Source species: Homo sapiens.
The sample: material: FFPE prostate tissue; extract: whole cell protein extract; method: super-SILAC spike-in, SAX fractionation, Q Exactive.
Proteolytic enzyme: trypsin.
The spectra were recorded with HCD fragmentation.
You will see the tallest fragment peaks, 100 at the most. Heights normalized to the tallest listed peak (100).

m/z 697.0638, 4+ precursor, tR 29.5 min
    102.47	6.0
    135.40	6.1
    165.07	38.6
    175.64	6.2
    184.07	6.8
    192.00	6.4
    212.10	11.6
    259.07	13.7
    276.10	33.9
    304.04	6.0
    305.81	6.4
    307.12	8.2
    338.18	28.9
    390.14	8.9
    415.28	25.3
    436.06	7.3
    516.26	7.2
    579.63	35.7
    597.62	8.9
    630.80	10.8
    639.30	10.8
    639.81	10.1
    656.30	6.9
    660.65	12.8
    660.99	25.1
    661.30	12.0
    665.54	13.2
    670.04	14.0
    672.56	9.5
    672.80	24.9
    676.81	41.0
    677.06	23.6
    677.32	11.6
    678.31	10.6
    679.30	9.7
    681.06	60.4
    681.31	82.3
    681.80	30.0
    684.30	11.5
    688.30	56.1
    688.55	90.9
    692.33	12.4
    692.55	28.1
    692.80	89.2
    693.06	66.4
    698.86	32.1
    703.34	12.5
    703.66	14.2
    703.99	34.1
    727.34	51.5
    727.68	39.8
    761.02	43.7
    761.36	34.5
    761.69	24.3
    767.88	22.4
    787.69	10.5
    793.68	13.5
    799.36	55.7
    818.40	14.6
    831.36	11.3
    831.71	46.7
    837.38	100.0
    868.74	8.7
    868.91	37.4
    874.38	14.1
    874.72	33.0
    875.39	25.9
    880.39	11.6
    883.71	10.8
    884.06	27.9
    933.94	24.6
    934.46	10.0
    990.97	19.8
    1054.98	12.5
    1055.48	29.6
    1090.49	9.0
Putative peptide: M[+15.9949]QNDTAENETTEKEEKSESRQER
Probability correct: 0.99
Mods: oxidation on M1 | Molecular formula: C107H177N35O50S | Mass error: +5.6 ppm | Intensity explained: 51% | Bond coverage: 12 of 22 | Source protein: Caldesmon (CALD1, Q05682) | Residues: 137-159 | Neutral mass: 2784.226 Da
Interpreted peaks:
b2-CH4SO: 212.10
b2-NH3: 259.07
b2: 276.10
y5++: 338.18
b3: 390.14
y14+++: 579.63
y10-NH3++: 630.80
y10++: 639.30
y16+++: 660.65
y16+++ isotope: 660.99
prec-CH4SO++++: 681.06
prec-CH4SO++++ isotope: 681.31
prec-H2O++++: 692.55
prec-NH3++++: 692.80
prec-NH3++++ isotope: 693.06
y11++: 703.34
y17+++: 703.66
y17+++ isotope: 703.99
y18+++: 727.34
y19+++: 761.02
y12++: 767.88
y20+++: 799.36
y13++: 818.40
y21+++: 837.38
y14++: 868.91
y17++: 1054.98
y17++ isotope: 1055.48
y18++: 1090.49